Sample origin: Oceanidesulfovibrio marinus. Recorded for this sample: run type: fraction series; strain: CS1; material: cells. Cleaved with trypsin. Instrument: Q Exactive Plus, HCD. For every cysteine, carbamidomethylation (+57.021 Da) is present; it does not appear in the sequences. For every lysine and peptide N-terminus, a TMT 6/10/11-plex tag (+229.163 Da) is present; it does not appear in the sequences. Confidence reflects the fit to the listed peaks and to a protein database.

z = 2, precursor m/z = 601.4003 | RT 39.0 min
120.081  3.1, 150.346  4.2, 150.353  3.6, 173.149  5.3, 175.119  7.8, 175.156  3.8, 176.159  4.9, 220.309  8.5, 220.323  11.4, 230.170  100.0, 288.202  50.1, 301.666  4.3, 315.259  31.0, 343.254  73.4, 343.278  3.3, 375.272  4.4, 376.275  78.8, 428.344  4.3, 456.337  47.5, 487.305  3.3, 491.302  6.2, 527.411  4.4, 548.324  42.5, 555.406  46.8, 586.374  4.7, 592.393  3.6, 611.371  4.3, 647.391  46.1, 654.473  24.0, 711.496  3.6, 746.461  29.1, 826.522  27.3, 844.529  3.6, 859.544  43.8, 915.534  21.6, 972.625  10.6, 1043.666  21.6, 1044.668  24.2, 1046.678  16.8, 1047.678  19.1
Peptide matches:
#1 ILVVGDK [99%]
Modified residues: only the fixed ones
Formula: C50[13C]8H102N10[15N]2O14
Theoretical neutral mass: 1200.7848 Da
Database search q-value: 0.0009
Source protein: Threonine--tRNA ligase (thrS, A0ABX6NJM7)
Cleavage: one end was not made by the enzyme
Residues whose order the peaks leave open: none
Fragment assignments: 230.170 -> intact tag | 315.259 -> a_1 | 343.254 -> b_1 | 376.275 -> y_1 | 428.344 -> a_2 | 456.337 -> b_2 | 491.302 -> y_2 | 527.411 -> a_3 | 548.324 -> y_3 | 555.406 -> b_3 | 592.393 -> parent-H2O^2+ | 647.391 -> y_4 | 654.473 -> b_4 | 711.496 -> b_5 | 746.461 -> y_5 | 826.522 -> b_6 | 859.544 -> y_6